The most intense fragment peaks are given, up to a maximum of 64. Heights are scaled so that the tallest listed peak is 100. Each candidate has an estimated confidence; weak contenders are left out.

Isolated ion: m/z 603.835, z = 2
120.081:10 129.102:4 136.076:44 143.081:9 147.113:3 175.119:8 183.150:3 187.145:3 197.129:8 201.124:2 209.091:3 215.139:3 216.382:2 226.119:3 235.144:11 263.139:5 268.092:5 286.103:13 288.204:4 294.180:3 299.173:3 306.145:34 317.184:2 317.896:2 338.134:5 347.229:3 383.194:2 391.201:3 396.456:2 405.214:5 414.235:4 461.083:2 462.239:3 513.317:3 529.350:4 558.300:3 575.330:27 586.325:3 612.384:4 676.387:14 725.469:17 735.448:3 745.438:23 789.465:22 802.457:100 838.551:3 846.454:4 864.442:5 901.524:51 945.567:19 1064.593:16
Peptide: [Carbamyl]-VYVGGLPFGVR [very likely]
PTMs: carbamylation on the N-terminus; Matched intensity: 65%; Bonds covered: 6 of 10; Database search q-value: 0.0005; Observed mass: 1205.655 Da; Residues the ladder does not order: G5-L6, P7-V10
Interpreted peaks: {"imm(F)": 120.08, "imm(Y)": 136.08, "b1": 143.08, "y1": 175.12, "int YV-CO": 235.14, "int YV": 263.14, "b2": 306.15, "b3": 405.21, "b4": 462.24, "y5-NH3": 558.30, "y5": 575.33, "y7": 745.44, "y8": 802.46, "y9": 901.52, "y10": 1064.59}

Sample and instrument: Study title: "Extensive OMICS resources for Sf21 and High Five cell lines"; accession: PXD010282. Species in the dataset: Spodoptera frugiperda and Trichoplusia ni. Conditions of this sample: strain: High Five; material: cells; extract: tryptic peptides, high pH reversed-phase prefractionated; method: MaxQuant Andromeda peak list, HCD FTMS. Proteolytic enzyme: trypsin. Charge deconvolution was applied to those fragments whose charge was readable.